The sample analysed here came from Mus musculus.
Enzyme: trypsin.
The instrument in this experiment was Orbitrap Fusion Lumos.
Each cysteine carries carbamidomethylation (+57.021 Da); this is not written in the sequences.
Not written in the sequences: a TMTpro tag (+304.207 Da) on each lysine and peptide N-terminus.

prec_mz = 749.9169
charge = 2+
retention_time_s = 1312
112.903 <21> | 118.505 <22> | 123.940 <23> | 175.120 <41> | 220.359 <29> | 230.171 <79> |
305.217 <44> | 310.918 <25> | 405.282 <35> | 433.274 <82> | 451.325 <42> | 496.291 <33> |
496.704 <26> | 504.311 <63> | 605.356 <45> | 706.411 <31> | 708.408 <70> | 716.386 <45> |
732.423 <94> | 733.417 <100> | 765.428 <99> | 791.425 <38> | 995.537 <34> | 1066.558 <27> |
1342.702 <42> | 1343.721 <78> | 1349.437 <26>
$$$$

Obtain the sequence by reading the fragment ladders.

Taking the precursor at m/z 749.9169 with its charge of 2+, we get a neutral mass of 1497.819 Da.

y ladder from the C-terminus, baseline water + proton = 19.018:
y1 451.325: +432.307 = K(+304.21)
y3 708.408: +257.083 = a gap consistent with C(+57.02) + P, or E + Q
y4 765.428: +57.020 = G
y 1066.558: +301.130 = a gap (residues unknown)
How far from the last y ion to MH+? 432.27 = Q with the terminal +304.21

b ions read from the N-terminal end; the starting point is a proton (1.007):
b1 433.274: +432.267 = Q with the terminal +304.21
b2 504.311: +71.037 = A
b3 605.356: +101.045 = T
b 791.425: +186.069 = a gap consistent with W, or A + D, or E + G
Delta mass, final b ion to full peptide (MH+ minus water): 689.39 = a gap (residues unknown)

From b 605.356, y 765.428 and the neutral mass: 129.05 = E

From these steps alone: QATEG{257.083}K.

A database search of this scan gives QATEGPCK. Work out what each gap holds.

- PC(+57.02): calculated 257.083, observed 257.083
The peptide's calculated mass is 1497.811 Da.

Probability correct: 99%
Fragment ions: y4 (765.428) | b1 (433.274) | y3 (708.408) | b2 (504.311) | b4-H2O (716.386) | b3 (605.356) | cleaved tag (305.217) | y1 (451.325) | b5 (791.425) | a1 (405.282) | y7 (1066.558)